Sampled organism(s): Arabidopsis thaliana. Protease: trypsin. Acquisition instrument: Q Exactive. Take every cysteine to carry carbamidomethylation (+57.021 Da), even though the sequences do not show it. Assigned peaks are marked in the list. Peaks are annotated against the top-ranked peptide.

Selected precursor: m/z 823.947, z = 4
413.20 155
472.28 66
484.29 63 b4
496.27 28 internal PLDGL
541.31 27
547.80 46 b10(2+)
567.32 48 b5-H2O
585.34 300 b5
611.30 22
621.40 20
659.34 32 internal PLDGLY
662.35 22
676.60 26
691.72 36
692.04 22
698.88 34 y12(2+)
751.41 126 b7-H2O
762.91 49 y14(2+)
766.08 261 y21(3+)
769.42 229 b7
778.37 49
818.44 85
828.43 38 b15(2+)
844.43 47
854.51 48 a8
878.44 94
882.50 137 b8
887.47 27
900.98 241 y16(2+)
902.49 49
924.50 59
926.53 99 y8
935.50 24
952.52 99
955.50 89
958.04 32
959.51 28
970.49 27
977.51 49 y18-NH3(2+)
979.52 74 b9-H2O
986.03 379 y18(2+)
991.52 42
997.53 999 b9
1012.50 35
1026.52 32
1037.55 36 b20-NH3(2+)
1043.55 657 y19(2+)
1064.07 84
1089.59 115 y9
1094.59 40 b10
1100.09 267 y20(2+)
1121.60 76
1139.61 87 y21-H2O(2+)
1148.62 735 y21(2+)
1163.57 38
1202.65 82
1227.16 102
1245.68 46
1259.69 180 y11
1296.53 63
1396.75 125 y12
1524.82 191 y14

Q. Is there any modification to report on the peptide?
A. Modifications to report: none.

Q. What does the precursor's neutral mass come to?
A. 3291.759 Da, i.e. (m/z − 1.00728) × 4.

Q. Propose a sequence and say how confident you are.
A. RIDVTPSLDPLDGLYIGAHGLYTSEVIHLK
Confidence in the match: very high, 99%

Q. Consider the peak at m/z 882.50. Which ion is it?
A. The signal at m/z 882.50 corresponds to b8, namely the first 8 residues (RIDVTPSL), charge 1+.